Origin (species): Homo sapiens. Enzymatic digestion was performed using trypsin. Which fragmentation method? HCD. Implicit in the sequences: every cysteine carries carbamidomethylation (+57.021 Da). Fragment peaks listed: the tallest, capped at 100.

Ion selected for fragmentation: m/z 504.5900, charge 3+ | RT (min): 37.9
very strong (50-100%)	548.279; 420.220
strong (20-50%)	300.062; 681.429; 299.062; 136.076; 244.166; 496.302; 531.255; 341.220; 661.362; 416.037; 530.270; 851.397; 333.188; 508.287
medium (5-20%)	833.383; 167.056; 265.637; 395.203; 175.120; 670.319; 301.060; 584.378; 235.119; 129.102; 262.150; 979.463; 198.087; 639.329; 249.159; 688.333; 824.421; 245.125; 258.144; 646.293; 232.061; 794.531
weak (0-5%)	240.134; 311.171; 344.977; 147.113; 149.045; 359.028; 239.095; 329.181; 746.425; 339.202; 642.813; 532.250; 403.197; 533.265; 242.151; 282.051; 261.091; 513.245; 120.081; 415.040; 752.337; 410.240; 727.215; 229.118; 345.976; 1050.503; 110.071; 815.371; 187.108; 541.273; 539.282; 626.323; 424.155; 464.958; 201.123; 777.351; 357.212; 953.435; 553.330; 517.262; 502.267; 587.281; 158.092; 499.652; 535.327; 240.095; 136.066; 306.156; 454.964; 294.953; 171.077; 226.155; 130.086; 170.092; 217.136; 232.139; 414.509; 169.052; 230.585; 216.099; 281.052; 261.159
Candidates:
1) EKVAMEYLQSASR, probability 99%
Protein match: Receptor-type tyrosine-protein phosphatase R (PTPRR, Q15256)
Measured neutral mass: 1510.748 Da
Residues the ladder does not order: E1-K2, A4-E6
Fragment annotation: y5 (548.279), y4 (420.220), imm Y (136.076), y5-NH3 (531.255), y6 (661.362), y5-H2O (530.270), b7 (851.397), y3 (333.188), b7-H2O (833.383), y5-H2O²⁺ (265.637), y1 (175.120), b6-H2O (670.319), y2 (262.150), QS-H2O internal (198.087), b6 (688.333), y7 (824.421), y2-NH3 (245.125), b2 (258.144), b2-H2O (240.134), LQS-H2O internal (311.171), LQS internal (329.181), b3-H2O (339.202), y4-NH3 (403.197), LQ internal (242.151), ME internal (261.091), b4-H2O (410.240), MEY internal (424.155), b3 (357.212), y1-NH3 (158.092), QS internal (216.099)